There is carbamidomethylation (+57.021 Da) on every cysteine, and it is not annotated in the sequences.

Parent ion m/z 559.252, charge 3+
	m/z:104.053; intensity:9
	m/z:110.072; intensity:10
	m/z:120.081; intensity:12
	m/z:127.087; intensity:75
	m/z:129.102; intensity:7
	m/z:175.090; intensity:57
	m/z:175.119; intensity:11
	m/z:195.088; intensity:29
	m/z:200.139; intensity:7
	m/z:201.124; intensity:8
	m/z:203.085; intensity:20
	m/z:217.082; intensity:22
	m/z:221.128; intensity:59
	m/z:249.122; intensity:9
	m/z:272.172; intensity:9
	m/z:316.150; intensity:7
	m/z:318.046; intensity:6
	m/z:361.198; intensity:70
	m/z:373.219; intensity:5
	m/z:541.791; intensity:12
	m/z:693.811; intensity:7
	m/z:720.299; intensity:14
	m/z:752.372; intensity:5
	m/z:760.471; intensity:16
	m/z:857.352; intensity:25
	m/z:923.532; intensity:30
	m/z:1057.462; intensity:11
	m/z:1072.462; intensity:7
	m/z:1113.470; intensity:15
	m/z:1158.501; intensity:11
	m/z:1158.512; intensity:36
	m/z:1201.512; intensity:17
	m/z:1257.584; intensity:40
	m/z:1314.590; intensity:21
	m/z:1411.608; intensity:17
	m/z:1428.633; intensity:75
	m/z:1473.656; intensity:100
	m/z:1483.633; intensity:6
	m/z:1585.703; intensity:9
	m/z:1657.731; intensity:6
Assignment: AMSEVTSLHEDDWR 99%
Chemical formula: C70H106N20O26S
Matched intensity: 49%
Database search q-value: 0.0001
Protein's organism: Homo sapiens
Neutral mass: 1674.734 Da
Order taken from the database: A1-M2, S7-L8, E10-D12
Fragment ions: 1473.656 -> y12; 361.198 -> y2; 175.090 -> a2; 1257.584 -> y10; 1158.512 -> y9; 857.352 -> y6; 217.082 -> int. SE; 203.085 -> b2; 720.299 -> y5; 175.119 -> y1; 1057.462 -> y8; 110.072 -> immonium H; 104.053 -> immonium M; 201.124 -> int. VT; 316.150 -> int. SEV; 693.811 -> y11++

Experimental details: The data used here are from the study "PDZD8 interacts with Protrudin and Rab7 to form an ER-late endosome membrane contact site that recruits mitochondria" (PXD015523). The sample is from Homo sapiens. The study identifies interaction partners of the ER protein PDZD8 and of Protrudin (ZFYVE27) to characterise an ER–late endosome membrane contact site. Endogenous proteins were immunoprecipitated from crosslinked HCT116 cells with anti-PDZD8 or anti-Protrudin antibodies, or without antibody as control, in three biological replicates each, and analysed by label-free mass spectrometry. The sample: strain: HCT116; material: cells; treatment: DSP crosslinking; extract: immunoprecipitation, on-bead tryptic digest. The digesting enzyme was trypsin. Acquired on Q Exactive Plus. Charge deconvolution was applied to those fragments whose charge was readable.